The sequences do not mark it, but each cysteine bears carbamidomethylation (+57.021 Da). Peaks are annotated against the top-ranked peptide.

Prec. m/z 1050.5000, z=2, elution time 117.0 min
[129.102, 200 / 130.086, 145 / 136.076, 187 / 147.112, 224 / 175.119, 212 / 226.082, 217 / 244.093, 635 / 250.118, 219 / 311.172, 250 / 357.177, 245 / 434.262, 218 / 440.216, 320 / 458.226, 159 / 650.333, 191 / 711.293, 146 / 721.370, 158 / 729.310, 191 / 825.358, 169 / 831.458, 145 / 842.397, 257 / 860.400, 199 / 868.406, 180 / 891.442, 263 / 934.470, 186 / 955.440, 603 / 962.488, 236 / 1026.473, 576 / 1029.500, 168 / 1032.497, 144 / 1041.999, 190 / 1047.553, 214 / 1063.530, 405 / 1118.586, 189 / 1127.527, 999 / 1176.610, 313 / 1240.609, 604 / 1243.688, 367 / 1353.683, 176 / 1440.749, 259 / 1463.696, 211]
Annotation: y1-H2O = 129.102 | y1-NH3 = 130.086 | y1 = 147.112 | b2-H2O = 226.082 | b2 = 244.093 | b3 = 357.177 | y4 = 434.262 | b4-H2O = 440.216 | b4 = 458.226 | y6 = 650.333 | y7 = 721.370 | b7-H2O = 729.310 | b8-H2O = 842.397 | b8 = 860.400 | y8 = 868.406 | y9-CH4SO = 891.442 | y9 = 955.440 | y10 = 1026.473 | parent-NH3^2 = 1041.999 | y11-CH4SO = 1063.530 | y11 = 1127.527 | y12-CH4SO = 1176.610 | y12 = 1240.609 | y13 = 1353.683
Assignment: ENITSDSLLTASM(ox)ASESTVK (prob. 0.99)
Modifications: oxidation on M13
Elemental formula: C85H146N22O37S
Theoretical neutral mass: 2098.9940 Da
Precursor mass error: -4.1 ppm
Protein match: WD repeat-containing protein 44 (WDR44, Q5JSH3)

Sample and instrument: Origin (species): Homo sapiens. For digestion, trypsin was used. Fragmentation by HCD.